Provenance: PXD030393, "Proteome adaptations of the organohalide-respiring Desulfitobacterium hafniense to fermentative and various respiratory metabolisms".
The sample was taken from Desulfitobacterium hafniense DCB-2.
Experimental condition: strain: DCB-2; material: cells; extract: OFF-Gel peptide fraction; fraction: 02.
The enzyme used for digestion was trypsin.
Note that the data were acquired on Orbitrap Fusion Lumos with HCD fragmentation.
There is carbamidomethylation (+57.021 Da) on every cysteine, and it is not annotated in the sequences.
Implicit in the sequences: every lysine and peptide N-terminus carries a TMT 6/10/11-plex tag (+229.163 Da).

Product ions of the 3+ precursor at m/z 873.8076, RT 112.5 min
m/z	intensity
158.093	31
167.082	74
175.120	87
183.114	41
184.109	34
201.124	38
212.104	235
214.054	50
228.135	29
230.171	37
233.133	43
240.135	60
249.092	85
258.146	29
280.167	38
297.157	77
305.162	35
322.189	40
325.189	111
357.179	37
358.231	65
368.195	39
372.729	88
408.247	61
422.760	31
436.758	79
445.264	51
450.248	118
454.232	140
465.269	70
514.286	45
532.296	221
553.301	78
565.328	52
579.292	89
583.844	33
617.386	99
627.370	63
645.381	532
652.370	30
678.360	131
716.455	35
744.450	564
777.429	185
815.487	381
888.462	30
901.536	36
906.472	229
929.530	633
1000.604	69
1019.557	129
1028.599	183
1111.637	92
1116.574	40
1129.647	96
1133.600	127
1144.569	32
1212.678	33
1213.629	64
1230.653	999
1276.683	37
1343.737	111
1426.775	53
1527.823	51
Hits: {"QSSIVAGGVTM[Oxidation]LPNIEVVEQFR": "almost certain"}
Modifications: oxidation on M11; Chemical formula: C112[13C]4H192N29[15N]O36S; Calculated mass: 2618.3941 Da; Error: +2.6 ppm; Share of listed intensity explained: 90%; Bonds covered: 20 of 21; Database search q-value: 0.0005; From protein: Hydrogen:quinone oxidoreductase (Dhaf_2742, B8FWF6); Protein positions: 198-219; Cleavage: one end was not made by the enzyme; Residues the ladder does not order: none
Peak labels:
- y1-NH3, 158.093
- y1, 175.120
- int. SI-H2O, 183.114
- int. PN-CO, 184.109
- int. SI, 201.124
- int. PN, 212.104
- int. NI, 228.135
- whole tag, 230.171
- int. GVT-H2O, 240.135
- int. TM[Oxidation], 249.092
- int. GVT, 258.146
- y2-NH3, 305.162
- y2, 322.189
- int. LPN, 325.189
- int. NIE, 357.179
- b1, 358.231
- b2, 445.264
- y3, 450.248
- int. PNIE, 454.232
- b3-H2O, 514.286
- b3, 532.296
- int. PNIEV, 553.301
- y4, 579.292
- a4, 617.386
- b4-H2O, 627.370
- b4, 645.381
- int. PNIEVV, 652.370
- y5, 678.360
- a5, 716.455
- b5, 744.450
- y6, 777.429
- b6, 815.487
- y7-H2O, 888.462
- a8, 901.536
- y7, 906.472
- b8, 929.530
- a9, 1000.604
- y8, 1019.557
- b9, 1028.599
- b10-H2O, 1111.637
- y9-NH3, 1116.574
- b10, 1129.647
- y9, 1133.600
- b11-CH4SO, 1212.678
- y10-NH3, 1213.629
- y10, 1230.653
- b11, 1276.683
- y11, 1343.737
- y12-CH4SO, 1426.775
- y13-CH4SO, 1527.823